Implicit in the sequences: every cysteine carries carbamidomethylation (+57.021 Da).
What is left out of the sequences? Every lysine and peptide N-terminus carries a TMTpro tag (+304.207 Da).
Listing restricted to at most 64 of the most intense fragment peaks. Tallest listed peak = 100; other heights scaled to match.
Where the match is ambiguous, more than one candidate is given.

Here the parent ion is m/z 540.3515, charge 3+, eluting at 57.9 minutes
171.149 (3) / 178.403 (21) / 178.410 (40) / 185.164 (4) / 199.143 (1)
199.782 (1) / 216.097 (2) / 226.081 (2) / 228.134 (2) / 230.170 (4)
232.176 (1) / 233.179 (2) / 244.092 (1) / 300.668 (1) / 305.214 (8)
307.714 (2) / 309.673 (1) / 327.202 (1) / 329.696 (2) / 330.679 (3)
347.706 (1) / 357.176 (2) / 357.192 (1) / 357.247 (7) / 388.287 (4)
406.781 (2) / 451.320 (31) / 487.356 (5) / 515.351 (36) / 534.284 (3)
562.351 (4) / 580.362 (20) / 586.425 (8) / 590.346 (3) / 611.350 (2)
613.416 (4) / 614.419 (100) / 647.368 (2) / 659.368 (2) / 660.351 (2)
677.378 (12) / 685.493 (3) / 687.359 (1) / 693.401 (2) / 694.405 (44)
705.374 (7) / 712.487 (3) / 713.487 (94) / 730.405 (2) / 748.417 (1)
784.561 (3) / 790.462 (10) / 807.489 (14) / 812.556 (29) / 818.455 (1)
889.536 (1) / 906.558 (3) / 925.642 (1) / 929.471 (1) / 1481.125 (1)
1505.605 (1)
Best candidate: PLVVVINEK (prob. 99%)
PTMs: only the fixed ones; Elemental formula: C63[13C]14H133N13[15N]4O19; Mass error: +0.7 ppm; Share of listed intensity explained: 77%; Protein: UDP-N-acetylglucosamine transferase subunit ALG13 (ALG13, Q9NP73); Position in protein: 95-103; Taxon: Homo sapiens; Residues the ladder does not order: P1-L2
Labelled peaks:
- int VV-CO, 171.149
- int VV, 199.143
- int NE-CO, 216.097
- int NE-H2O, 226.081
- int IN, 228.134
- int NE, 244.092
- cleaved tag, 305.214
- int VIN, 327.202
- y3++, 347.706
- int INE, 357.176
- y1, 451.320
- a2, 487.356
- b2, 515.351
- y2-H2O, 562.351
- y2, 580.362
- a3, 586.425
- b3, 614.419
- y3-NH3, 677.378
- a4, 685.493
- y3, 694.405
- b4, 713.487
- a5, 784.561
- y4-NH3, 790.462
- y4, 807.489
- b5, 812.556
- y5-NH3, 889.536
- y5, 906.558
- b6, 925.642

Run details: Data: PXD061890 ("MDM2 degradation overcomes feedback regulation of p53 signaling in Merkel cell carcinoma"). The material is from Homo sapiens. Digestion enzyme: trypsin. Instrument = Orbitrap Fusion Lumos; fragmentation = HCD.